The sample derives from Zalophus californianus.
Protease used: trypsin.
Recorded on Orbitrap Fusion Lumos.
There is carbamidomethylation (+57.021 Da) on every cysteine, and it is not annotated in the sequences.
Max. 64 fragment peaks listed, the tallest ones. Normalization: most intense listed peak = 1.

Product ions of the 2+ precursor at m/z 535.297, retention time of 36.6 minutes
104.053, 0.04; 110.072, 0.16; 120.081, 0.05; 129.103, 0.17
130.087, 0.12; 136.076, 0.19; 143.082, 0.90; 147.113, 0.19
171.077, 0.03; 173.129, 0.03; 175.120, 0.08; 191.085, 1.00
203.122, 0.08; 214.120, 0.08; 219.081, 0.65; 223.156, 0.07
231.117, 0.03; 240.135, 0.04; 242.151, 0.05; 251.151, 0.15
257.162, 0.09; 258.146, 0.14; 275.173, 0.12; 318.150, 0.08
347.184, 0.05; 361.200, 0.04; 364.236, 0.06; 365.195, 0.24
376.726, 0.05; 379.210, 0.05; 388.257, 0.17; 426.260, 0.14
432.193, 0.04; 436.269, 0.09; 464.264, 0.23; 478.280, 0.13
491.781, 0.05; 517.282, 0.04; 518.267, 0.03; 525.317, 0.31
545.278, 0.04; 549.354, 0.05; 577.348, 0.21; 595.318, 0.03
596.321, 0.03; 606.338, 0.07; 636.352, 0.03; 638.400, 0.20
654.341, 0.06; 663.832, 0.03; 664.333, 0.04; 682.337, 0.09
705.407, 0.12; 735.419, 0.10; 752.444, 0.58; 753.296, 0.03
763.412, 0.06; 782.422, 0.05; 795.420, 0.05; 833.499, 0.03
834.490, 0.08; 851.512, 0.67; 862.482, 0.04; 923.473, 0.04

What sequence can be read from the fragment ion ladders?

The precursor has m/z 535.297 and charge 2+, which gives a neutral mass of 1068.579 Da.

y-ion series, C-terminus onward, starting at 19.018 (water plus a proton):
y1 147.113: +128.095 = K
y2 275.173: +128.060 = Q
y3 388.257: +113.084 = L/I
y4 525.317: +137.060 = H
y5 638.400: +113.083 = L/I
y6 752.444: +114.044 = N
y7 851.512: +99.068 = V
Beyond the last y ion, up to the whole peptide (MH+): 218.07 = a gap consistent with A + M(+15.99), or M + S

b series, reading in from the N-terminus, initial value a proton (1.007):
b2 219.081: +218.074 = a gap consistent with A + M(+15.99), or M + S
b3 318.150: +99.069 = V
b4 432.193: +114.043 = N
b5 545.278: +113.085 = L/I
b6 682.337: +137.059 = H
b7 795.420: +113.083 = L/I
b8 923.473: +128.053 = Q
What is left from the last b ion to MH+ less water: 128.10 = K

Putting the steps together: {218.074}VNLHLQK. This is not a full sequence. I and L are not distinguished.

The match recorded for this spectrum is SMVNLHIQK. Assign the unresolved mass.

SM accounts for the 218.074 gap (calc. 218.073).
Calculated mass 1068.575 Da; observed 1068.579 Da.

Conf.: 0.99
Peak identities: 104.053 imm. M, 110.072 imm. H, 129.103 y1-H2O+, 130.087 y1-NH3+, 147.113 y1+, 191.085 a2+, 203.122 MV-CO internal, 214.120 VN internal, 219.081 b2+, 223.156 LH-CO internal, 231.117 MV internal, 242.151 IQ internal, 251.151 LH internal, 257.162 y2-H2O+, 258.146 y2-NH3+, 275.173 y2+, 318.150 b3+, 364.236 LHI internal, 365.195 NLH internal, 376.726 y6++, 379.210 HIQ internal, 388.257 y3+, 426.260 y7++, 432.193 b4+, 464.264 VNLH internal, 478.280 NLHI internal, 491.781 y8++, 517.282 a5+, 525.317 y4+, 545.278 b5+, 638.400 y5+, 654.341 a6+, 664.333 b6-H2O+, 682.337 b6+, 735.419 y6-NH3+, 752.444 y6+, 795.420 b7+, 834.490 y7-NH3+, 851.512 y7+, 923.473 b8+